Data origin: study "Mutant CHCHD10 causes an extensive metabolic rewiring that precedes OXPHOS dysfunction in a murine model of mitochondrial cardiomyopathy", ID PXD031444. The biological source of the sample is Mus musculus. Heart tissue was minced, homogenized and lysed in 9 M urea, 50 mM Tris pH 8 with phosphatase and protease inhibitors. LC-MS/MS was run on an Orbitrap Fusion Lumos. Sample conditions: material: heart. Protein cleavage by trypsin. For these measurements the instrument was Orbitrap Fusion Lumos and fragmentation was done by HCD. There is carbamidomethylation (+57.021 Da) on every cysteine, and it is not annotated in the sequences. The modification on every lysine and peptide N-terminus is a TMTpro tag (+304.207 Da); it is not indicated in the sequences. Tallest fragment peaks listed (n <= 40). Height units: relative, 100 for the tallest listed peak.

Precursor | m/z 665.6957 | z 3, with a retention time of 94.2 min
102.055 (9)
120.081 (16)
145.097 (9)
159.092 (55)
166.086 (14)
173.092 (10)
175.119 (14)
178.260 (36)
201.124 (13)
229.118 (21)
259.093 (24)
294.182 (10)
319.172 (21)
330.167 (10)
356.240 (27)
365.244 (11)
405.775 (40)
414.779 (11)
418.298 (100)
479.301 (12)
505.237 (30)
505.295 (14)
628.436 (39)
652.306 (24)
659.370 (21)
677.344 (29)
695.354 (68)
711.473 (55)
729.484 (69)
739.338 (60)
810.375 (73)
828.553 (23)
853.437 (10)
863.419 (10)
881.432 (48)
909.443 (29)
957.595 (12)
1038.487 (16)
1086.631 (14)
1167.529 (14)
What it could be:
1) LPLTVEEVASFGEGSR [0.99]
Theoretical neutral mass: 1994.0645 Da
Bond coverage: 12 of 15
Protein match: FYVE and coiled-coil domain-containing protein 1 (Fyco1, Q8VDC1)
Location: 1309-1324
Neutral mass: 1994.065 Da
Ion assignments: 102.055 E immonium; 120.081 F immonium; 175.119 y1; 201.124 internal-TV; 229.118 internal-VE; 259.093 internal-EE; 319.172 y3; 330.167 internal-TVE; 418.298 b1; 505.237 y5; 628.436 b3; 652.306 y6; 711.473 b4-H2O; 729.484 b4; 739.338 y7; 810.375 y8; 828.553 b5; 909.443 y9; 957.595 b6; 1038.487 y10; 1086.631 b7; 1167.529 y11